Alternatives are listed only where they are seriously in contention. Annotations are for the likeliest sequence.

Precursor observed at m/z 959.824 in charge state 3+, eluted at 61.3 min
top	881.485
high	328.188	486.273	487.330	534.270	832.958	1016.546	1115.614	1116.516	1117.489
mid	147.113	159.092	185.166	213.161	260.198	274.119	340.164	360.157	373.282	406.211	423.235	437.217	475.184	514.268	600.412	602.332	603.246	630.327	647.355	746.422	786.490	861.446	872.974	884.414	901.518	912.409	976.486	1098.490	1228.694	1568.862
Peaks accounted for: 147.113: y1 | 159.092: immonium W | 185.166: a2 | 213.161: b2 | 260.198: y2 | 328.188: b3 | 340.164: internal-PNQ | 360.157: internal-PFD | 373.282: y3 | 406.211: internal-PPPN | 437.217: internal-PPNQ | 475.184: internal-PFDD | 486.273: a4 | 487.330: y4 | 514.268: b4 | 534.270: internal-PPPNQ | 600.412: y5 | 603.246: internal-PFDDGA | 647.355: internal-PPPNQI | 786.490: y6 | 832.958: y14++ | 872.974: y15-NH3++ | 881.485: y15++ | 901.518: y7 | 1016.546: y8 | 1098.490: b10-H2O | 1115.614: y9 | 1228.694: y10
ID: VLDWPFDDGAPPPNQIVDDWLNLLK 99%
Monoisotopic mass: 2876.4385 Da; Matched intensity: 77%; Cleavages seen: 15 of 24; Protein match: Protein tyrosine phosphatase type IVA 2 (PTP4A2, Q12974); Residues: 62-86; Protein's organism: Homo sapiens; Measured neutral mass: 2876.450 Da; Order not fixed by the main ion series: V1-L2, P5-A10, P12-Q15

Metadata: Material from Homo sapiens was analysed. Fragmentation method: HCD.